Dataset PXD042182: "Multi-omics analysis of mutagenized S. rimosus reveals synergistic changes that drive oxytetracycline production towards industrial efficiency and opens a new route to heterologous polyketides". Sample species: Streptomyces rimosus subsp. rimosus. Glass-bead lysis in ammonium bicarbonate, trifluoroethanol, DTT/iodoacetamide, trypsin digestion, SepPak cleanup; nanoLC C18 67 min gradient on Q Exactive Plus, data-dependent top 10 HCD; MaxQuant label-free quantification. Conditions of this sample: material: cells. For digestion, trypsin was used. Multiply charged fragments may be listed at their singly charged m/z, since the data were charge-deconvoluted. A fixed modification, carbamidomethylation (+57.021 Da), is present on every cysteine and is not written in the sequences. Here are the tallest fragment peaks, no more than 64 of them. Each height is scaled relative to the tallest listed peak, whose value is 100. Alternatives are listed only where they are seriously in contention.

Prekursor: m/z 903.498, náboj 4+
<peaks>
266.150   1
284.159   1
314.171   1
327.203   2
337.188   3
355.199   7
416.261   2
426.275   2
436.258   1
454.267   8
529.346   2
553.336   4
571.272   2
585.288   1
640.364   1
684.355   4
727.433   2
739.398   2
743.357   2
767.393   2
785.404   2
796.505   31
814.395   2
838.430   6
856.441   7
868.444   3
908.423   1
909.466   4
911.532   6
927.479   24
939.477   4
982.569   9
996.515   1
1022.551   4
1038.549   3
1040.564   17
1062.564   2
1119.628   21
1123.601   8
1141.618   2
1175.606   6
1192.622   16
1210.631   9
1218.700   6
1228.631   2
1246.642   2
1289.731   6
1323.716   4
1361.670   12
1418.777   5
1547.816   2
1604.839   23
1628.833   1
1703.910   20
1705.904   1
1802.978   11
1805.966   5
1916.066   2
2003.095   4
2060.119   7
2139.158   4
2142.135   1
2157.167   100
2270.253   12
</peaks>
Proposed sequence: LAEEQLTAALTSLLPGSLVVGEEAVHADPAVLGALR
Reliability: high
Monoisotopic mass: 3609.9618 Da; Bond coverage: 26 of 35; Source protein: inositol-phosphate phosphatase (suhB1, A0ABY3YVV2)
Annotated peaks: 314.171 b3, 355.199 internal-LPGS, 416.261 y4, 454.267 internal-PGSLV, 529.346 y5, 553.336 internal-PGSLVV, 571.272 b5, 684.355 b6, 767.393 b7-18, 785.404 b7, 796.505 y8, 838.430 b8-18, 856.441 b8, 909.466 b9-18, 911.532 y9, 927.479 b9, 982.569 y10, 1022.551 b10-18, 1040.564 b10, 1119.628 y11, 1123.601 b11-18, 1141.618 b11, 1210.631 b12-18, 1218.700 y12, 1289.731 y13, 1323.716 b13-18, 1418.777 y14, 1547.816 y15, 1604.839 y16, 1703.910 y17, 1802.978 y18, 1916.066 y19, 2003.095 y20, 2060.119 y21, 2139.158 y22-18, 2157.167 y22, 2270.253 y23